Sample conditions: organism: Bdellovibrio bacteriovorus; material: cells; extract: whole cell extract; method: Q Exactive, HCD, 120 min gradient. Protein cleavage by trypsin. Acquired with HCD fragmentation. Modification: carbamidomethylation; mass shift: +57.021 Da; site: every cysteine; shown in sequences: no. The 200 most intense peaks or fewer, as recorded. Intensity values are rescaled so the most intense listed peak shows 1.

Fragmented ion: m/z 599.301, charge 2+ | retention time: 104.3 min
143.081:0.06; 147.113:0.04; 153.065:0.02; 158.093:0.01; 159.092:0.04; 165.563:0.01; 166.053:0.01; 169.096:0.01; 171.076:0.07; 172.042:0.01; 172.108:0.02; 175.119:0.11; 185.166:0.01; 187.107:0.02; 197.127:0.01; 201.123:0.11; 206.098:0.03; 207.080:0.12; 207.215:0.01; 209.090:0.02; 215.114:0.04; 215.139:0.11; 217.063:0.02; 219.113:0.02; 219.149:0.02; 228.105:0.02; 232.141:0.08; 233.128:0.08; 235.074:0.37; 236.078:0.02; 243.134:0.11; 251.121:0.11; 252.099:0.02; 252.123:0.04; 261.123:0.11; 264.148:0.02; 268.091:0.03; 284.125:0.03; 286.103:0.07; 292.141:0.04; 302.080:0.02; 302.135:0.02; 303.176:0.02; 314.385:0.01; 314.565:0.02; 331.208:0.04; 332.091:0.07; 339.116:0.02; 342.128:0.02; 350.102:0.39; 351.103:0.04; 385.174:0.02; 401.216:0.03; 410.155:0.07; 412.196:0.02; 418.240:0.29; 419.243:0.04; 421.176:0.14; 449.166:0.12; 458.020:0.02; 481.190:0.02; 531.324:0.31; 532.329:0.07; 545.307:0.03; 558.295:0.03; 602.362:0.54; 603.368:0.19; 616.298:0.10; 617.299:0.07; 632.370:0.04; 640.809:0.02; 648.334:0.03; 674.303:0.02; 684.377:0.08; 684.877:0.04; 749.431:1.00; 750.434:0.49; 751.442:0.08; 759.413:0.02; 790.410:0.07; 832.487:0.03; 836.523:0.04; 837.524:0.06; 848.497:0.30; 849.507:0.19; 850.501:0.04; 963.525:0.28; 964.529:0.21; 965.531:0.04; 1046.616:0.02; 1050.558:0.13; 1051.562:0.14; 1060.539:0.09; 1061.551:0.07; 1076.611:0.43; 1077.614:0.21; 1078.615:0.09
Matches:
#1 M[Oxidation]SDVFALSVGR	firm, 99%
Modified residues: oxidation on M1; Elemental formula: C51H84N14O17S; Explained intensity: 69%; Cleavages seen: 10 of 10; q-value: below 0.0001; Protein match: Porin (Bd0459, Q6MQK7); Position in protein: 96-106; Organism: Bdellovibrio bacteriovorus; Neutral mass: 1196.587 Da; Stretches of unproven order: none
Interpreted peaks: 749.431 [y_7]; 602.362 [y_6]; 750.434 [y_7+i]; 350.102 [b_3]; 235.074 [b_2]; 531.324 [y_5]; 848.497 [y_8]; 418.240 [y_4]; 963.525 [y_9]; 964.529 [y_9+i]; 849.507 [y_8+i]; 603.368 [y_6+i]; 421.176 [a_4]; 1051.562 [y_10+i]; 1050.558 [y_10]; 207.080 [a_2]; 449.166 [b_4]; 201.123 [LS internal]; 175.119 [y_1]; 751.442 [y_7+2i]; 232.141 [y_2]; 171.076 [b_2-CH4SO]; 532.329 [y_5+i]; 286.103 [b_3-CH4SO]; 332.091 [b_3-H2O]; 419.243 [y_4+i]; 351.103 [b_3+i]; 215.114 [y_2-NH3]; 331.208 [y_3]; 965.531 [y_9+2i]; 401.216 [y_4-NH3]; 284.125 [SDV-H2O internal]; 385.174 [b_4-CH4SO]; 187.107 [SV internal]; 236.078 [b_2+i]; 217.063 [b_2-H2O]; 219.113 [FA internal]; 302.135 [SDV internal]; 158.093 [y_1-NH3]; 169.096 [SV-H2O internal]